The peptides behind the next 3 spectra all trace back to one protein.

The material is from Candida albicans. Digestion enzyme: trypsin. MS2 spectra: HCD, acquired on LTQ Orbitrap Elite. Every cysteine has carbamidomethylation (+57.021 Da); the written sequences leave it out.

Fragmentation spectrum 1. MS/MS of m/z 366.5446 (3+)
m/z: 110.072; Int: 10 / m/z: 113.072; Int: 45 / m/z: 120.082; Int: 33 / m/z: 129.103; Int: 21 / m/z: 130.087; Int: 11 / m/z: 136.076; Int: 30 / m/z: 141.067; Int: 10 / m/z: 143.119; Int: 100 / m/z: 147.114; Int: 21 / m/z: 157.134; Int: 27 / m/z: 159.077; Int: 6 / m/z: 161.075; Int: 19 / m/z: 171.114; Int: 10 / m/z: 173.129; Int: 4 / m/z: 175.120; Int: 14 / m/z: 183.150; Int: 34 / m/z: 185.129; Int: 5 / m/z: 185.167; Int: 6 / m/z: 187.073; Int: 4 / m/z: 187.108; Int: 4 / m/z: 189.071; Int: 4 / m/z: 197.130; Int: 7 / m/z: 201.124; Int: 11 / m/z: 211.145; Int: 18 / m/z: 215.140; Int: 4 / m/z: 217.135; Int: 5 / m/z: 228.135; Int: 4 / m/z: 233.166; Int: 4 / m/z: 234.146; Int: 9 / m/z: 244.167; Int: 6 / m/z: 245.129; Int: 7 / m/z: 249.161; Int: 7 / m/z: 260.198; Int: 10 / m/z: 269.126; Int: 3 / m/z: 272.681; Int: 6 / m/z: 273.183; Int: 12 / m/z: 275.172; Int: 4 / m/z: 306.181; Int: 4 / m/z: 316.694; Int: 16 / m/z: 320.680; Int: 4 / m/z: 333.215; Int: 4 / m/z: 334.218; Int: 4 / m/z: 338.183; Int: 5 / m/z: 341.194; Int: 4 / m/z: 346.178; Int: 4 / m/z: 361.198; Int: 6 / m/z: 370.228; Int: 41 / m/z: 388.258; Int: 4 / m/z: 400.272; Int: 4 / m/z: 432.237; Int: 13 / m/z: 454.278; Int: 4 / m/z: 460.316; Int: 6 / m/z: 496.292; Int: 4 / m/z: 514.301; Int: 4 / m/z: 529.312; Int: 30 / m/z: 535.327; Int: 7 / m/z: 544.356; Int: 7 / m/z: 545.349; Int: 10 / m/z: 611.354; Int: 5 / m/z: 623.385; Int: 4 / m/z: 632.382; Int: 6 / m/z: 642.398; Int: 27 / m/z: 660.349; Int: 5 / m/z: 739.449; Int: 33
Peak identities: 147.11 = y1, 244.17 = y2, 400.27 = y3, 529.31 = y4, 642.40 = y5, 739.45 = y6, 370.23 = y6²⁺, 171.11 = b2, 228.14 = b3, 129.10 = y1-H2O, 130.09 = y1-NH3, 143.12 = a2, 496.29 = PIER internal
Matches:
1. GIGMPIERPK [99%]

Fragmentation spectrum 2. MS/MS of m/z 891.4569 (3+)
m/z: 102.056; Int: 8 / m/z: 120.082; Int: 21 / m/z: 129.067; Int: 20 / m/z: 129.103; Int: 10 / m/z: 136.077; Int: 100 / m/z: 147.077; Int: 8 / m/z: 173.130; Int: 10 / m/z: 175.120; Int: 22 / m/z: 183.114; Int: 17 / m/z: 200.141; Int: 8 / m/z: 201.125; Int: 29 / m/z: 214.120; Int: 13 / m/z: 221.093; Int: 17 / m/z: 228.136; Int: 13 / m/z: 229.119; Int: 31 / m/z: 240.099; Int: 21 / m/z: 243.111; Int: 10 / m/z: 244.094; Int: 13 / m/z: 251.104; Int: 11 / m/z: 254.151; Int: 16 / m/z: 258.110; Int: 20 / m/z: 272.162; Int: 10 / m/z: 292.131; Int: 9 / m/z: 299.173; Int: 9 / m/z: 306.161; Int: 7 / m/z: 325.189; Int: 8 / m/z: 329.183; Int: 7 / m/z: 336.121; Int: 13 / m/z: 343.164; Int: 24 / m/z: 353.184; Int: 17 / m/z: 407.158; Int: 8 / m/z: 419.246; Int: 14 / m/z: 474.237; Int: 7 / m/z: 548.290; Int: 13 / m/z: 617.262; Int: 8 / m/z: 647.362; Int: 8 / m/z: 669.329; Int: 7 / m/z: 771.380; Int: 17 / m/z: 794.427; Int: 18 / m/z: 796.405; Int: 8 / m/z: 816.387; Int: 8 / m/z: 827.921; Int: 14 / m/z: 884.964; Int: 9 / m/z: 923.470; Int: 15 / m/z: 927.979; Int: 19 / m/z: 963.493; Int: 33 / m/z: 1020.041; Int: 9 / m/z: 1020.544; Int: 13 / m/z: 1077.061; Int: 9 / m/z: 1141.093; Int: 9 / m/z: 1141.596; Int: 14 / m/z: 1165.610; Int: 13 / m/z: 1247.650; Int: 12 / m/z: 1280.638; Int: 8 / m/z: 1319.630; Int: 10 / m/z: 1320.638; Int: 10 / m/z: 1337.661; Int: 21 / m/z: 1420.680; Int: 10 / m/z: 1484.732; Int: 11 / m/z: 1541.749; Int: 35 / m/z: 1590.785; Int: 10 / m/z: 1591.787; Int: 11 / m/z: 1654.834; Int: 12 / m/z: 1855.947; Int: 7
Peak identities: 175.12 = y1, 306.16 = y2, 419.25 = y3, 548.29 = y4, 647.36 = y5, 794.43 = y6, 923.47 = y7, 1165.61 = y9, 1280.64 = y10, 1337.66 = y11, 669.33 = y11²⁺, 1484.73 = y12, 1541.75 = y13, 771.38 = y13²⁺, 1654.83 = y14, 827.92 = y14²⁺, 927.98 = y16²⁺, 963.49 = y17²⁺, 1020.04 = y18²⁺, 1077.06 = y19²⁺, 1141.09 = y21²⁺, 229.12 = b2, 1320.64 = y11-NH3, 617.26 = b6-NH3, 201.13 = a2, 129.07 = GA internal, 200.14 = NL-CO internal, 221.09 = YG internal, 228.14 = NL internal, 243.11 = GAN internal, 254.15 = LAS-H2O internal, 272.16 = LAS internal, 292.13 = YGA internal, 299.17 = ANL internal, 336.12 = DYG internal, 407.16 = DYGA internal, 102.06 = imm E, 120.08 = imm F, 136.08 = imm Y, 1020.54 = y18²⁺ M+1, 1141.60 = y21²⁺ M+1
Matches:
1. LDYGANLASLLGFGDNKEFVELMR [99%]

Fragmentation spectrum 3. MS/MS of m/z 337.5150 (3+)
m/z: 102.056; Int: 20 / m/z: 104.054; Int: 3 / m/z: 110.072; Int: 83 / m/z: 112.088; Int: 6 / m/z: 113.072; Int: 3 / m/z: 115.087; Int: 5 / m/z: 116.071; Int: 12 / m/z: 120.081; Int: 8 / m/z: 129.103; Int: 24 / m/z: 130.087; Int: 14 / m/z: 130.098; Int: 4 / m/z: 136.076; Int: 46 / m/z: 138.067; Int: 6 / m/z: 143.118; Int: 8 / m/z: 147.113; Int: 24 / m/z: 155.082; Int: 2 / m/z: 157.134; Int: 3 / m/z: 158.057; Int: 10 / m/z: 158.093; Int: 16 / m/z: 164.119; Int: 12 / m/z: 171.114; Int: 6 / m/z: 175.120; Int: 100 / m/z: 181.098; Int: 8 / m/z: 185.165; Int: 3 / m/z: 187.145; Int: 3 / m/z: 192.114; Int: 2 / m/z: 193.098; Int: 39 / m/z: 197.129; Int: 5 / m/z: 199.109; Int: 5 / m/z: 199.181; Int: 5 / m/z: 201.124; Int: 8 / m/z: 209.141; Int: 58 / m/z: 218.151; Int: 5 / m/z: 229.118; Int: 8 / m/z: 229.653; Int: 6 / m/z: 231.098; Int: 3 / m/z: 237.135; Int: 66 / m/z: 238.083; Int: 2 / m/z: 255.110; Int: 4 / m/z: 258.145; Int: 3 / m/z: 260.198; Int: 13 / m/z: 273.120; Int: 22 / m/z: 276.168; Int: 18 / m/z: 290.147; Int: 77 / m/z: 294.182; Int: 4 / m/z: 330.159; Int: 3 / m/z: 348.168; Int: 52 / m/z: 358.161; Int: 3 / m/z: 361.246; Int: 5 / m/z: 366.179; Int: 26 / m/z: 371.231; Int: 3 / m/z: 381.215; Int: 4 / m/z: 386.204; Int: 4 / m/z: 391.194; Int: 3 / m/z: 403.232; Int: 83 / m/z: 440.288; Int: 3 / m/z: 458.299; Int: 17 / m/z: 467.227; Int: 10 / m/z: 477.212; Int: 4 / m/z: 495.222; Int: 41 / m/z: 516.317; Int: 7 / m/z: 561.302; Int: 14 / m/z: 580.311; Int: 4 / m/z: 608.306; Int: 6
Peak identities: 175.12 = y1, 290.15 = y2, 403.23 = y3, 516.32 = y4, 237.14 = b2, 366.18 = b3, 495.22 = b4, 608.31 = b5, 158.09 = y1-NH3, 273.12 = y2-NH3, 386.20 = y3-NH3, 348.17 = b3-H2O, 477.21 = b4-H2O, 209.14 = a2, 467.23 = a4, 580.31 = a5, 201.12 = VE-CO internal, 229.12 = VE internal, 358.16 = VEE internal, 102.06 = imm E, 110.07 = imm H, 112.09 = imm R-NH3
Matches:
1. HVEELIDR [99%]

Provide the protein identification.
Citrate synthase (CIT1, A0A1D8PSH3).

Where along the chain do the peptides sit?
HVEELIDR (149-156), LDYGANLASLLGFGDNKEFVELMR (233-256), GIGMPIERPK (441-450).

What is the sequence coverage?
In residues: 42 of 467, or 9%.